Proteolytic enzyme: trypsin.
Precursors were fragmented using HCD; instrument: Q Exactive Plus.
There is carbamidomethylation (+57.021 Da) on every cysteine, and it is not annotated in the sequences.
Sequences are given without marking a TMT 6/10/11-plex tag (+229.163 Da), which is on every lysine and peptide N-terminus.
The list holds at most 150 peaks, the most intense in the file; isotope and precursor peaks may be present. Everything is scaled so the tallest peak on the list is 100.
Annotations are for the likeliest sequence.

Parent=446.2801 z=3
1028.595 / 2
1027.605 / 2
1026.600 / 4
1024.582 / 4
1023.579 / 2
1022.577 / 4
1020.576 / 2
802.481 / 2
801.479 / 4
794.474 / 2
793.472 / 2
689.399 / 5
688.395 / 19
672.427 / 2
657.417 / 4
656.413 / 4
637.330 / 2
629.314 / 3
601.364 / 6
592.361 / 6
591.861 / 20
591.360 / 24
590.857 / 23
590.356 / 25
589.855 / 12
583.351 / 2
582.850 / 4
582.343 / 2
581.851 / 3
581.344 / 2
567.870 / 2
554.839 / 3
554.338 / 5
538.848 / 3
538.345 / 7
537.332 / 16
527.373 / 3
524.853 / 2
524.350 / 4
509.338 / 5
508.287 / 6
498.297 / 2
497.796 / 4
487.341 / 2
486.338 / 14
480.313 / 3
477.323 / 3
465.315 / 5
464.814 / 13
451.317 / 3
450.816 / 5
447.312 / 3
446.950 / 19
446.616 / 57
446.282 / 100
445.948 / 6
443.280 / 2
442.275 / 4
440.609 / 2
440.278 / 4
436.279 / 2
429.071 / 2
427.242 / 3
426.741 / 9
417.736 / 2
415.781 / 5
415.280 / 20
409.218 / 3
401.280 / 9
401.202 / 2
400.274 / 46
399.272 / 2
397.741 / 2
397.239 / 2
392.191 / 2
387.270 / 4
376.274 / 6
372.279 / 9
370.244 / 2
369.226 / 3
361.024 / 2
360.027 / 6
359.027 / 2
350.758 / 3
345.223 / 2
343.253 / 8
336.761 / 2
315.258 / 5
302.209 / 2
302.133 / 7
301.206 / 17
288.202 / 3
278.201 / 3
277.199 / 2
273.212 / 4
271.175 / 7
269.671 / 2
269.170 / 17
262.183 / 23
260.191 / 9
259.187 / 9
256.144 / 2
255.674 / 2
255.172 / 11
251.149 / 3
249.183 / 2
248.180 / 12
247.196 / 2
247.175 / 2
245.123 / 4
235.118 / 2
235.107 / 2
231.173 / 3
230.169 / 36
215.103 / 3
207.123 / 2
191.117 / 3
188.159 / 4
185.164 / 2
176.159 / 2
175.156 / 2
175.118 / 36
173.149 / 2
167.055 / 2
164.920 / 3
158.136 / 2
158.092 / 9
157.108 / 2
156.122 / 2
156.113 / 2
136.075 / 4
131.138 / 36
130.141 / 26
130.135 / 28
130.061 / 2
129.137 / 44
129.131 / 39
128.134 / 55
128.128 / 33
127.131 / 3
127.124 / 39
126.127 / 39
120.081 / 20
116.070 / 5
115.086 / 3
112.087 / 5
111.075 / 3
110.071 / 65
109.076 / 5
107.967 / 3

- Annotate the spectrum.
  - y1, 175.118
- y3, 409.218
- y4, 508.287
- y5, 637.330
- y6²⁺, 497.796
- b1, 343.253
- b2²⁺, 350.758
- b3²⁺, 415.280
- b4²⁺, 464.814
- b5²⁺, 538.345
- y1-H2O, 157.108
- y1-NH3, 158.092
- y2-NH3, 245.123
- y3-NH3, 392.191
- a1, 315.258
- parent-H2O³⁺, 440.278
- parent³⁺, 446.282
- imm R-NH3, 112.087
- imm F, 120.081
- cleaved tag, 230.169
- reporter, 126.127
- reporter, 127.124
- reporter, 127.131
- reporter, 128.128
- reporter, 128.134
- reporter, 129.131
- reporter, 129.137
- reporter, 130.135
- reporter, 130.141
- reporter, 131.138
- cleaved tag+i, 231.173
- b3²⁺+i, 415.781
- parent-H2O³⁺+i, 440.609
- parent³⁺+i, 446.616
- parent³⁺+2i, 446.950
- b4²⁺+i, 465.315
- y6²⁺+i, 498.297
- b5²⁺+i, 538.848

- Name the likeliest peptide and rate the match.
  1. LKEVFSR - very strong

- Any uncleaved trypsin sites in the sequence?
  The chain stayed uncut after K2, which makes 1.

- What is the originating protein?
  U11/U12 small nuclear ribonucleoprotein 35 kDa protein (Snrnp35, Q9D384), residues 67 to 73.